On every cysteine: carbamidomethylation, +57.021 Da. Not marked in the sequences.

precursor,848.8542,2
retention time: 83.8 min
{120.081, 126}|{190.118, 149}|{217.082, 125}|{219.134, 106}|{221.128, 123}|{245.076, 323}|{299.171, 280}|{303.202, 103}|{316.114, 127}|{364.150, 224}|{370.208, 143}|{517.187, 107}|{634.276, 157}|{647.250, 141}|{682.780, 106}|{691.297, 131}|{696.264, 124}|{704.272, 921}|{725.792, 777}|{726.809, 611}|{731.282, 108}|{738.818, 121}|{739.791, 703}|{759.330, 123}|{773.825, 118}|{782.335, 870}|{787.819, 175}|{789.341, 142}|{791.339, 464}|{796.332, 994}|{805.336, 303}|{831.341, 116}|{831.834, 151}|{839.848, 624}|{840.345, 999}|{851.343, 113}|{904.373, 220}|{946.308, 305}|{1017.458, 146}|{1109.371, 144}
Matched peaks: 219.134 is y_2, 904.373 is y_8, 1017.458 is y_9, 245.076 is b_2, 316.114 is b_3, 517.187 is b_5, 946.308 is b_8, 1109.371 is b_9, 217.082 is a_2, 839.848 is p-H2O++, 840.345 is p-NH3++, 299.171 is internal-AIN, 370.208 is internal-AINA
Best candidate: DEANSYLDYAINALS, carrying a calcium ion in place of two protons (+37.947 Da) at an undetermined site
Probability: 0.90
Runners-up: none close
Protein match: C-phycocyanin alpha subunit (cpcA, Q54715)
Precursor neutral mass: 1695.694 Da

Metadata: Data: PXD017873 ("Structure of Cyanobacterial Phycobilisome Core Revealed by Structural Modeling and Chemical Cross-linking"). The biological source of the sample is Synechocystis sp. PCC 6803 substr. GT-S. Recorded for this sample: treatment: BS3 chemical cross-linking. Digestion of the proteins employed trypsin. Which instrument? Q Exactive HF.